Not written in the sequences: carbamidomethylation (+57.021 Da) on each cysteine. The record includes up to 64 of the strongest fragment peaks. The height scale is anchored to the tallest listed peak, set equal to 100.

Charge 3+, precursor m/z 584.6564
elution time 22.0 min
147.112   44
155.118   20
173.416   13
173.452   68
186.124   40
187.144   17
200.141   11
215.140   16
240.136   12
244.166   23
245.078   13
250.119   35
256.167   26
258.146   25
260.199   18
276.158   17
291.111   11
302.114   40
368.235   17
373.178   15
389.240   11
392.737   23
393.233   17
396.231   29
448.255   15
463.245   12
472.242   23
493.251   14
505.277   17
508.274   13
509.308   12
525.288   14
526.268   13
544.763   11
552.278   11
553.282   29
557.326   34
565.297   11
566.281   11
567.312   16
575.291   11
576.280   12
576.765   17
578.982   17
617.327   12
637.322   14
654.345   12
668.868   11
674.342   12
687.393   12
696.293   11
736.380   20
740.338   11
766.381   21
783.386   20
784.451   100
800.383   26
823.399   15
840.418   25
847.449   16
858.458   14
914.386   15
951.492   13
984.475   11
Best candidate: (+26.02)-KQLEEEGKPANIIEK, moderate
Precursor neutral mass: 1750.947 Da
Peaks accounted for:
147.112   44 (y1)
155.118   20 (b1)
173.416   13 (?)
173.452   68 (?)
186.124   40 (?)
187.144   17 (?)
200.141   11 (?)
215.140   16 (?)
240.136   12 (?)
244.166   23 (?)
245.078   13 (?)
250.119   35 (?)
256.167   26 (?)
258.146   25 (y2-H2O)
260.199   18 (?)
276.158   17 (y2)
291.111   11 (?)
302.114   40 (?)
368.235   17 (?)
373.178   15 (?)
389.240   11 (y3)
392.737   23 (y7++)
393.233   17 (?)
396.231   29 (?)
448.255   15 (?)
463.245   12 (?)
472.242   23 (?)
493.251   14 (?)
505.277   17 (?)
508.274   13 (b4-NH3)
509.308   12 (PANII internal)
525.288   14 (?)
526.268   13 (?)
544.763   11 (?)
552.278   11 (?)
553.282   29 (?)
557.326   34 (?)
565.297   11 (?)
566.281   11 (?)
567.312   16 (?)
575.291   11 (?)
576.280   12 (?)
576.765   17 (?)
578.982   17 (precursor-NH3+++)
617.327   12 (?)
637.322   14 (b5-NH3)
654.345   12 (b5)
668.868   11 (?)
674.342   12 (?)
687.393   12 (y6)
696.293   11 (?)
736.380   20 (?)
740.338   11 (?)
766.381   21 (?)
783.386   20 (b6)
784.451   100 (y7)
800.383   26 (?)
823.399   15 (b7-NH3)
840.418   25 (b7)
847.449   16 (?)
858.458   14 (?)
914.386   15 (?)
951.492   13 (b8-NH3)
984.475   11 (?)

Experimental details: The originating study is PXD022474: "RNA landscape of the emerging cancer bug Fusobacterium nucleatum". Biological source: Fusobacterium nucleatum subsp. nucleatum ATCC 23726. Recorded for this sample: strain: ATCC 23726. Cleaved with trypsin. Spectra were acquired by HCD fragmentation; the instrument was Orbitrap Fusion.